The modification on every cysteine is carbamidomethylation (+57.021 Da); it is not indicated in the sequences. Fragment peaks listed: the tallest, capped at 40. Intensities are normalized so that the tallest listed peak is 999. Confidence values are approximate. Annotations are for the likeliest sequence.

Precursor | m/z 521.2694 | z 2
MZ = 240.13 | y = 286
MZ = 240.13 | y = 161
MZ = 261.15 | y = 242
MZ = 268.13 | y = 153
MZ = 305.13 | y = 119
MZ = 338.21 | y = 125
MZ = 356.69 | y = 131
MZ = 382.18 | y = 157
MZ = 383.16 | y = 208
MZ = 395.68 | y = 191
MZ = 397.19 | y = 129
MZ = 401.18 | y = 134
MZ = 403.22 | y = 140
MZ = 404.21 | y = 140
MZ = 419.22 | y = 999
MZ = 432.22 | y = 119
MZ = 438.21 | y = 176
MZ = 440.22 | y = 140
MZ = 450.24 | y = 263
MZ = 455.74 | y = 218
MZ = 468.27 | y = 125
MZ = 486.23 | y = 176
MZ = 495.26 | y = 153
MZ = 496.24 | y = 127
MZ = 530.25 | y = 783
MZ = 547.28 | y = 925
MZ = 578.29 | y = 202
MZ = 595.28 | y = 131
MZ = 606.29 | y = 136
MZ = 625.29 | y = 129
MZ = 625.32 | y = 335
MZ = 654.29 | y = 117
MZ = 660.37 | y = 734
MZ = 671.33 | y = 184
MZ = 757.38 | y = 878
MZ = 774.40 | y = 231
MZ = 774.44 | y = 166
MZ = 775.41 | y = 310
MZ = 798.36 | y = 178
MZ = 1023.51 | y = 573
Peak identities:
y4: 419.22
y5: 547.28
y7-NH3: 757.38
y5-NH3: 530.25
y6: 660.37
y2: 261.15
y7: 774.40
a3: 240.13
b4: 382.18
b3: 268.13
b5: 495.26
b6-NH3: 606.29
Rank 1: D(-18.01)GLNLQGTNK
Reliability: fairly high, 85%
Not ruled out: none of these - very low, 15%
Modifications: dehydration on D1; Calculated monoisotopic mass: 1040.5251 Da; Error: -0.8 ppm; Share of listed intensity explained: 51%; Cleavages seen: 5 of 9; Protein match: YceI-like domain-containing protein (SAMN05444388_101123, A0A1M5FVS6); Location: 146-155; Organism: Flavobacterium johnsoniae; Precursor neutral mass: 1040.524 Da; Order taken from the database: D1-L3, G7-T8, N9-K10

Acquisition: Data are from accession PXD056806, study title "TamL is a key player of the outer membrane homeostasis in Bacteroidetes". The biological material was derived from Flavobacterium johnsoniae. Conditions of this sample: medium: CYE medium. Proteins were cut into peptides with trypsin. The experiment used timsTOF Pro as its mass spectrometer.